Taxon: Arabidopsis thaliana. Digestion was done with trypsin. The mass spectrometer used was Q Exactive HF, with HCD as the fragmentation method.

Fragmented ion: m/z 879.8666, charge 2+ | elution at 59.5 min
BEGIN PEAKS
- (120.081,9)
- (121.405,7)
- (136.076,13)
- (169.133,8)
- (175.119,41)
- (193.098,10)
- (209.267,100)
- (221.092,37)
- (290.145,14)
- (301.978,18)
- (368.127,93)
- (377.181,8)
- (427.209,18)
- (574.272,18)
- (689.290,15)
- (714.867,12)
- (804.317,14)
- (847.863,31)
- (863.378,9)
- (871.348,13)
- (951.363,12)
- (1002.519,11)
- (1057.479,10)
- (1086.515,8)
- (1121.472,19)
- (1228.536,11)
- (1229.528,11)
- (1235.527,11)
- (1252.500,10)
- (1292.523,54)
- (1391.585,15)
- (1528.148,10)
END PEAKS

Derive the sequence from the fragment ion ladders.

Neutral mass 1757.719 Da (precursor m/z 879.8666, 2+).

y series, C-terminal end first, starting from the mass of water plus a proton (19.018):
y1 175.119: +156.101 = R
y2 290.145: +115.026 = D
y3 427.209: +137.064 = H
y4 574.272: +147.063 = F
y5 689.290: +115.018 = D
y6 804.317: +115.027 = D
y7 951.363: +147.046 = M(+15.99)
y9 1121.472: +170.109 = a gap that may be A + V, or G + L/I (this step gives no order)
y10 1235.527: +114.055 = N
Step from the last y ion to MH+: 523.20 = an unread stretch

b series (read from the N-terminus; start 1.007, a proton):
b2 221.092: +220.085 = a gap that may be G + Y (this step gives no order)
b3 368.127: +147.035 = M(+15.99)

Joining the ladders at b 368.127 and y 1235.527: 156.08 = a gap that may be G + V (this step gives no order)

Putting the steps together: <220.085>M[+15.9949]<156.08>N<170.109>M[+15.9949]DDFHDR. This is not a full sequence.

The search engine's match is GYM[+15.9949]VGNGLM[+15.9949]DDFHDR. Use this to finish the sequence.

220.085: GY, 220.085 by calculation
156.08: VG, 156.090 by calculation
170.109: GL, 170.106 by calculation
Peptide mass: 1757.714 Da (calculated).

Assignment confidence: confident
Fragment annotation:
120.081,Imm-F
136.076,Imm-Y
175.119,y1
193.098,a2
221.092,b2
290.145,y2
368.127,b3
427.209,y3
574.272,y4
689.290,y5
804.317,y6
847.863,p-CH4SO²⁺
871.348,p-NH3²⁺
951.363,y7
1121.472,y9
1228.536,y11-CH4SO
1235.527,y10
1292.523,y11
1391.585,y12